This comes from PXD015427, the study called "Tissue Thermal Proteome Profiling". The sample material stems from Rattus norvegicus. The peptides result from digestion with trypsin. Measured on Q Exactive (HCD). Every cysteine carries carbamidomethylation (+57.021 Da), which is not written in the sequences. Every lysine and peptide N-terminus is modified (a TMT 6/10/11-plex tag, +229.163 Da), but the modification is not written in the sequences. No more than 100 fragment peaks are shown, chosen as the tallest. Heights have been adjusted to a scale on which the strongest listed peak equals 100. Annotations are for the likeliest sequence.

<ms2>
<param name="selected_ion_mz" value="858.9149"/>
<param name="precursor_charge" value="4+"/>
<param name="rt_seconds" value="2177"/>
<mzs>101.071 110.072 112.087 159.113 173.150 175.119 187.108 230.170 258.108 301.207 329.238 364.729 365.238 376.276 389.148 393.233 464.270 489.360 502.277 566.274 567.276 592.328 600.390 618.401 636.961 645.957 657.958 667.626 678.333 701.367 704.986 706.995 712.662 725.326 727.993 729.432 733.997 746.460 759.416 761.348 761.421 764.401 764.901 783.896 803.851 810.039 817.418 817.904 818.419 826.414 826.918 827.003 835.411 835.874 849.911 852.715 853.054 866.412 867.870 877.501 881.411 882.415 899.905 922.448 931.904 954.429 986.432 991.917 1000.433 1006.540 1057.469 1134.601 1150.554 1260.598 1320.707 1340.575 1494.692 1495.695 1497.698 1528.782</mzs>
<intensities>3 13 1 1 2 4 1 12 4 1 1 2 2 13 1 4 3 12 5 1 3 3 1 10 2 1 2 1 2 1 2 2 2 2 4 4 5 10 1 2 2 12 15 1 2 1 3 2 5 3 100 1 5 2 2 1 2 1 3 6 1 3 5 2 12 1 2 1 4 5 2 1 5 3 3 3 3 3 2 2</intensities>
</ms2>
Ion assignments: {"y1 +K": 376.276, "y2 +L": 489.360, "y3 +E": 618.401, "y4 +Q": 746.460, "y5 +M": 877.501, "y6 +E": 1006.540, "y7 +Q": 1134.601, "y9 +SV": 1320.707, "b1 +A": 301.207, "b4 +M[Oxidation]ET": 678.333, "b6 +ST": 866.412, "b11": 1340.575, "b14 2+ +HQE": 867.870, "b15 2+ +Q": 931.904, "b16 2+ +H": 1000.433, "b17 3+ +I": 704.986, "b18 3+ +S": 733.997, "b21 3+ +VQE": 852.715, "y3-H2O": 600.390, "y4-NH3": 729.432, "y4-H2O 2+": 364.729, "b5-CH4SO": 701.367, "b16-NH3 2+": 991.917, "QEM internal": 389.148, "imm. Q": 101.071, "imm. H": 110.072, "tag ion": 230.170, "b21 3+ isotope": 853.054}
Proposed peptide: AM[Oxidation]ETSTQSSGDHQEQHISVQEMQELK
Match probability: 0.99
Modifications: oxidation on M2 | Bond coverage: 16 of 25 | From protein: Nucleoprotein TPR (Tpr, F1MA98) | Species: Rattus norvegicus | Neutral mass: 3431.630 Da